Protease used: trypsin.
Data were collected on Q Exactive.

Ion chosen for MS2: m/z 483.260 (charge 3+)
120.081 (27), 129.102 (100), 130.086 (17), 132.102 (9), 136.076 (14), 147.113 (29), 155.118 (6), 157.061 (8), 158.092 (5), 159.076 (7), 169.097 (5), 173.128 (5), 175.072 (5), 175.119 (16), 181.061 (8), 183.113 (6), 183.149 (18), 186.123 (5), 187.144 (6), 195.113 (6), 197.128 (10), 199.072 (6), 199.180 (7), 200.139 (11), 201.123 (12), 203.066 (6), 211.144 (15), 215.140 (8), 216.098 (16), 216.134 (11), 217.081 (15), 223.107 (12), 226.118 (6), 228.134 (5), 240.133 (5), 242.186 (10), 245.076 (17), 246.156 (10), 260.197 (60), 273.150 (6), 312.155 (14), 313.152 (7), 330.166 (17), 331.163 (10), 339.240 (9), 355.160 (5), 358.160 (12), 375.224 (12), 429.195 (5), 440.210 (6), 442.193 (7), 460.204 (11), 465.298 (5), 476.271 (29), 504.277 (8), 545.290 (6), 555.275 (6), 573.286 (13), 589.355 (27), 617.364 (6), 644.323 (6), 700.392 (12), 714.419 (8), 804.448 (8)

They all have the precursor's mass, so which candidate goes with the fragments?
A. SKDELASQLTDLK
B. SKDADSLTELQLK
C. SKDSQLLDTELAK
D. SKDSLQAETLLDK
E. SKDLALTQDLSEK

A = SKDELASQLTDLK.

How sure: very high
Peaks accounted for: 129.102 y_1-H2O | 130.086 y_1-NH3 | 147.113 y_1 | 216.134 b_2 | 242.186 y_2-H2O | 260.197 y_2 | 312.155 internal LTD-H2O | 313.152 b_3-H2O | 330.166 internal LTD | 331.163 b_3 | 358.160 internal DEL | 375.224 y_3 | 429.195 internal DELA | 442.193 b_4-H2O | 460.204 b_4 | 476.271 y_4 | 545.290 a_5 | 555.275 b_5-H2O | 573.286 b_5 | 589.355 y_5 | 644.323 b_6 | 700.392 y_6-NH3 | 804.448 y_7